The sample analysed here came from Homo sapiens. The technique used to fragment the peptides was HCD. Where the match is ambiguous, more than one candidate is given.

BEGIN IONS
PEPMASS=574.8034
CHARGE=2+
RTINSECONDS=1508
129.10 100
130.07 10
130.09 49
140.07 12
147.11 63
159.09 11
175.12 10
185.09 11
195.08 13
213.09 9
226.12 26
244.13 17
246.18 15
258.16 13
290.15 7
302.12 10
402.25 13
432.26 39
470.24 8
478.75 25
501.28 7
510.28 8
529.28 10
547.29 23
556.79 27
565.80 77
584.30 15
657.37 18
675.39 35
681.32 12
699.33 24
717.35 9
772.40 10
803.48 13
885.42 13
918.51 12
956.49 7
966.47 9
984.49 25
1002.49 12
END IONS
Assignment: ETDKKDWVK, very strong, 99%
PTMs: none
Cleavages seen: 8 of 8
Protein match: Exocyst complex component 3 (EXOC3, O60645)
Residues: 400-408
Observed mass: 1147.592 Da
Stretches of unproven order: none
What each peak is: 129.10 -> y1-H2O, 565.80 -> prec-H2O²⁺, 147.11 -> y1, 130.09 -> y1-NH3, 432.26 -> y3, 675.39 -> y5, 984.49 -> b8-H2O, 699.33 -> b6-H2O, 547.29 -> y4, 657.37 -> y5-H2O, 244.13 -> int DK, 246.18 -> y2, 584.30 -> b5-H2O, 402.25 -> y6²⁺, 803.48 -> y6, 885.42 -> b7-H2O, 1002.49 -> b8, 918.51 -> y7, 159.09 -> immonium W, 529.28 -> y4-H2O, 302.12 -> int DW, 213.09 -> b2-H2O, 717.35 -> b6, 510.28 -> y8²⁺, 501.28 -> y8-H2O²⁺